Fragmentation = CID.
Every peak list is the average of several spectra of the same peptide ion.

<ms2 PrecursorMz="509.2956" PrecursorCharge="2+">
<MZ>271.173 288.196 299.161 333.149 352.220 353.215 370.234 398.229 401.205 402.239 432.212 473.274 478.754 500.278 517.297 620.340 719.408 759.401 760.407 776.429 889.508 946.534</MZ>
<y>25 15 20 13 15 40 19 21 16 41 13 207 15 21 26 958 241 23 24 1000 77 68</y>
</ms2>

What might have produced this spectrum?
1) AGLGVFANLR	0.99

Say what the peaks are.
  271.173 y2-NH3
  288.196 y2
  299.161 b4
  333.149 internal-FAN
  370.234 a5
  398.229 b5
  402.239 y3
  432.212 internal-VFAN
  473.274 y4
  500.278 prec-H2O 2+
  620.340 y5
  719.408 y6
  759.401 y7-NH3
  776.429 y7
  889.508 y8
  946.534 y9

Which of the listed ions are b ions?
b4 and b5.